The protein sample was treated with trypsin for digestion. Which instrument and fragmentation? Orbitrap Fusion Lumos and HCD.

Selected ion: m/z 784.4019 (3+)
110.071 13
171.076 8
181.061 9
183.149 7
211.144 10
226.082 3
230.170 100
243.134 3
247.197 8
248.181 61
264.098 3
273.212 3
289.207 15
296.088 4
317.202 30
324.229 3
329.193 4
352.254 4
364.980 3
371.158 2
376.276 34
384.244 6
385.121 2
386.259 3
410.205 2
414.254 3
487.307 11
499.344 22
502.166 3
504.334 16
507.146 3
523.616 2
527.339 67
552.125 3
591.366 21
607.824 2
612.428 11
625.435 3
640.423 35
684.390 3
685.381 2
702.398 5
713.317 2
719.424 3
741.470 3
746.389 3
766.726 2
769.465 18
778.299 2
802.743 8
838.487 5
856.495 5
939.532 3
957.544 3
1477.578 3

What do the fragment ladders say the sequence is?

The precursor ion (m/z 784.4019, charge 3+) has a neutral mass of 2350.184 Da.

The y-ion series, read from the C-terminus, with a start of 19.018 (water plus a proton):
y1 376.276: +357.258 = K(+229.16)
y2 504.334: +128.058 = Q
y3 591.366: +87.032 = S
y4 719.424: +128.058 = Q
The whole peptide (MH+) lies 1631.77 above the last y ion, matching residues left unassigned

b series from the N-terminal end, starting value H+ (1.007):
b1 317.202: +316.195 = S with the terminal +229.16
b2 414.254: +97.052 = P
b3 527.339: +113.085 = L/I
b4 640.423: +113.084 = L/I
b5 769.465: +129.042 = E
b6 856.495: +87.030 = S
b7 957.544: +101.049 = T

Across the two ladders, b 957.544 to the complement of y 719.424: 675.23 = residues left unassigned

Putting the steps together: (+229.16)-SPLLEST[675.23]QSQK(+229.16). This is not a full sequence. Any L could be I.

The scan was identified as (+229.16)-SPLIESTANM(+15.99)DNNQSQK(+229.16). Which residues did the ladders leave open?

675.23 Da is ANM(+15.99)DNN, whose residues add up to 675.228.
The whole peptide comes to 2350.184 Da, against 2350.184 measured.

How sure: near certain, 99%
Fragment ions: [(230.17, "whole tag"), (527.34, "b3"), (640.42, "b4"), (376.28, "y1"), (317.20, "b1"), (499.34, "a3"), (591.37, "y3"), (769.47, "b5"), (504.33, "y2"), (289.21, "a1"), (487.31, "y2-NH3"), (612.43, "a4"), (211.14, "PL internal"), (183.15, "PL-CO internal"), (702.40, "y4-NH3"), (856.50, "b6"), (838.49, "b6-H2O"), (939.53, "b7-H2O"), (243.13, "IE internal"), (719.42, "y4"), (741.47, "a5"), (414.25, "b2"), (324.23, "PLI internal"), (957.54, "b7"), (386.26, "a2")]